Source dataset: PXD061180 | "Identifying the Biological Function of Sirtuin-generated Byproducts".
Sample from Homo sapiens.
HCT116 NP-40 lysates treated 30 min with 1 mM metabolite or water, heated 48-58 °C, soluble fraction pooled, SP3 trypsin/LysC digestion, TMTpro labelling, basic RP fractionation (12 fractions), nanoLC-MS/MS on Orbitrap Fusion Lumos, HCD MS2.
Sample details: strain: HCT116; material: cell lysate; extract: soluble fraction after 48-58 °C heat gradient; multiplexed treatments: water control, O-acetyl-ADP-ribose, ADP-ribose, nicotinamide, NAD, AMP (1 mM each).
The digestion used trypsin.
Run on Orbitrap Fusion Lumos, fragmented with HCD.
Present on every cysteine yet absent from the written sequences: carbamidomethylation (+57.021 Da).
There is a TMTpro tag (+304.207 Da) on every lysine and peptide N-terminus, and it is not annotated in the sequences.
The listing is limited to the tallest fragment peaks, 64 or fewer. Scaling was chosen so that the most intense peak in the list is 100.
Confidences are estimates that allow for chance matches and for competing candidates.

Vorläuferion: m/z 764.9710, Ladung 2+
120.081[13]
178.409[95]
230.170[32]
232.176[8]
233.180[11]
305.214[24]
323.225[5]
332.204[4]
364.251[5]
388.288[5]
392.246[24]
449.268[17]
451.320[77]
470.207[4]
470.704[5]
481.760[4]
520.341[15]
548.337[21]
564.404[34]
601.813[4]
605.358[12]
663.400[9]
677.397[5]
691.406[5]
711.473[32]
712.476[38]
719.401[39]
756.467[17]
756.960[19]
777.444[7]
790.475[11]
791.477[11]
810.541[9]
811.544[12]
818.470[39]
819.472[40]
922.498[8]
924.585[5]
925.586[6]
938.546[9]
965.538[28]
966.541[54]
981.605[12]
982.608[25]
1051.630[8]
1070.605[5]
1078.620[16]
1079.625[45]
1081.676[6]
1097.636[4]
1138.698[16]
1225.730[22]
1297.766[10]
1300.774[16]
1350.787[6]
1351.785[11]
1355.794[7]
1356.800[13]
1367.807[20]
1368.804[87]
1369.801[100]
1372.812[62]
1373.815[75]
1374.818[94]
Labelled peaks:
mz,ion
451.320,y1
564.404,y2
711.473,y3
810.541,y4
924.585,y5
981.605,y6
392.246,b1
449.268,b2
548.337,b3
605.358,b4
719.401,b5
818.470,b6
965.538,b7
1078.620,b8
364.251,a1
520.341,a3
691.406,a5
790.475,a6
120.081,immonium F
305.214,tag ion
819.472,b6 isotope
Match: SGVGNVFIK - very strong
Calculated monoisotopic mass: 1527.9270 Da | Precursor mass error: +0.3 ppm | Matched intensity: 32% | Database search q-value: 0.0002 | Measured neutral mass: 1527.927 Da | Order taken from the database: none